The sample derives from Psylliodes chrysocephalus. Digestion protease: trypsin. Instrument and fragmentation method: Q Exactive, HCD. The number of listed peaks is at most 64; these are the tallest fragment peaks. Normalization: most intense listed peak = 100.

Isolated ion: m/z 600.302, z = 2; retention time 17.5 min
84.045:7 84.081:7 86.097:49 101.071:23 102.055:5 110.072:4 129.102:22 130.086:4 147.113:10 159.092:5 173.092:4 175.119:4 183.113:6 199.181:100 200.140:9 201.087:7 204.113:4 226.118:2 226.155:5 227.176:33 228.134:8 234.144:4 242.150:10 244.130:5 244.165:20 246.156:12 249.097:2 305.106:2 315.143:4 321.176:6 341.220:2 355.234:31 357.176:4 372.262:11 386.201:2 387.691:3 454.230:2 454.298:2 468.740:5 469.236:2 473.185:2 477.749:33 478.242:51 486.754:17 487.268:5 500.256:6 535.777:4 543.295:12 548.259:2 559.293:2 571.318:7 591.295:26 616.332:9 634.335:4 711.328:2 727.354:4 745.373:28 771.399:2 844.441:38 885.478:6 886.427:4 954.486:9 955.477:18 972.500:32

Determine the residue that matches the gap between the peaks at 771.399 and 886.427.
They sit 115.028 apart, and that matches aspartate (D) (residue mass 115.027).

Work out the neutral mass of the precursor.
1198.589 Da, where the mass equals 2 times (m/z − 1.00728).

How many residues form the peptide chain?
11 amino acid residues.

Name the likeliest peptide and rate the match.
1) EALDHAIESSK - 90%

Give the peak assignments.
imm. E-18 84.045; imm. K-17 84.081; imm. L/I 86.097; a1 102.055; imm. H 110.072; y1-18 129.102; y1-17 130.086; y1 147.113; a2 173.092; b2 201.087; y2 234.144; y3 321.176; y7^2 386.201; y9^2 500.256; y10^2 535.777; precursor-18^2 591.295; y6-18 616.332; y6 634.335; y7 771.399; y8 886.427

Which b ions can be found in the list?
b2.

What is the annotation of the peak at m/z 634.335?
The peak at m/z 634.335 comes from y6, that is, the last 6 residues (AIESSK), charge 1+.